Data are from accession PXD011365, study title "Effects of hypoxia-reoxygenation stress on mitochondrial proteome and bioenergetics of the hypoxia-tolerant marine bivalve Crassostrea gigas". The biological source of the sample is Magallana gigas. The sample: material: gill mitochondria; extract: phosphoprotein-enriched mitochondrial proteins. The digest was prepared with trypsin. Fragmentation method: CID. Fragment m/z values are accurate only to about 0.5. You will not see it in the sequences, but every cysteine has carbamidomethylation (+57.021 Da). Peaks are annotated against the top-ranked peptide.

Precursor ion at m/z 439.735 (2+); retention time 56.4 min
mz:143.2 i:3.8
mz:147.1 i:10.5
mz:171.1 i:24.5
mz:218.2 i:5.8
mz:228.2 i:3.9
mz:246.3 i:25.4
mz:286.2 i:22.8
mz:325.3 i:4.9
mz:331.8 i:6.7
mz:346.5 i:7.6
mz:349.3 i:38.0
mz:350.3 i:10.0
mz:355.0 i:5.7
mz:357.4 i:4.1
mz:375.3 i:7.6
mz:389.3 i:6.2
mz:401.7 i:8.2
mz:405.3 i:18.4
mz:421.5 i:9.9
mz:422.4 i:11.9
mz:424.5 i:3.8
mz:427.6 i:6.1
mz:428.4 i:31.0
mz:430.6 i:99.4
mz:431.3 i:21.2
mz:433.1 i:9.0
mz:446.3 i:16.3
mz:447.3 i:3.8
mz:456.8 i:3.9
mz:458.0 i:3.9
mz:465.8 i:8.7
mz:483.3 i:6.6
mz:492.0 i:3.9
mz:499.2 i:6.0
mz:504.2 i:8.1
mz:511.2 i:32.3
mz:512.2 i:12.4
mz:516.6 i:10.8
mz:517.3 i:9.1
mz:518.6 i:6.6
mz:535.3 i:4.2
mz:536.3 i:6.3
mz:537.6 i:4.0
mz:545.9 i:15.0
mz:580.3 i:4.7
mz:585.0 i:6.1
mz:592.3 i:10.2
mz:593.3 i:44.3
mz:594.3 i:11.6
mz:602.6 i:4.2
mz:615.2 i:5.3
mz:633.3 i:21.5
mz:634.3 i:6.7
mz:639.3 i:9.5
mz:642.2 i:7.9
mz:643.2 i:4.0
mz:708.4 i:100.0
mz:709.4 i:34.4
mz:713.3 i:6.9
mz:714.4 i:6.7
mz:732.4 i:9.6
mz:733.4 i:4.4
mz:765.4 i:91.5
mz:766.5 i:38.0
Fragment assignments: {"y6": 708.4, "p-H2O++": 430.6, "y7": 765.4, "y5": 593.3, "y7 M+1": 766.5, "y6 M+1": 709.4, "y2": 246.3, "b2": 171.1, "b3": 286.2, "b6": 633.3, "y4": 446.3, "y5 M+1": 594.3, "y1": 147.1, "b7": 732.4, "b4": 433.1, "b5": 504.2, "y3": 375.3, "b6 M+1": 634.3, "b7 M+1": 733.4, "y2-H2O": 228.2, "y4 M+1": 447.3, "a2": 143.2}
Top hit: LGDFAEVK
Confidence in the match: 99%
Modifications: none
Calculated mass: 877.4545 Da
Matched intensity: 60%
Backbone bonds with an ion: 7 of 7
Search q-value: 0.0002
Source protein: Sushi, von Willebrand factor type A, EGF and pentraxin domain-containing protein 1 (A0A8W8JQB4)
Measured neutral mass: 877.455 Da